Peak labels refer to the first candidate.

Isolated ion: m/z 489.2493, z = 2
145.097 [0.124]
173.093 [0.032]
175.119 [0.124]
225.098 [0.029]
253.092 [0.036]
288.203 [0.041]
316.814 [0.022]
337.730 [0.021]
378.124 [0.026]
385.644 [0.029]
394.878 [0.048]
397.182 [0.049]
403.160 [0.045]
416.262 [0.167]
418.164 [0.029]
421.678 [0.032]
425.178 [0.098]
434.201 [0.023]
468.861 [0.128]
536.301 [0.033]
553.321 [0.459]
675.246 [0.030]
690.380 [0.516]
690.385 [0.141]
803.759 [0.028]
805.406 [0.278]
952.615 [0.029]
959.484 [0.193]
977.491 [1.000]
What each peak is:
ion	m/z
y1	175.119
y2	288.203
y3	416.262
y4	553.321
y5	690.380
y6	805.406
b2	173.093
b4	425.178
a2	145.097
a4	397.182
p	977.491
internal DH-CO	225.098
internal DH	253.092
Peptide: TADHHQLR (0.99)
Modified residues: none; Chemical formula: C40H64N16O13; Monoisotopic mass: 976.4839 Da; Mass error: +0.2 ppm; Bond coverage: 6 of 7; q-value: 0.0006; Precursor neutral mass: 976.484 Da

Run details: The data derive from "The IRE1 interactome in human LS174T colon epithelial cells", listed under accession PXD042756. The sample comes from Homo sapiens. The sample: strain: LS174T; material: colon epithelial cell line. The peptides come from proteins digested with trypsin. Instrument of acquisition: Q Exactive. These are deconvoluted peaks, so an ion of higher charge, the precursor included, can appear at its 1+ m/z.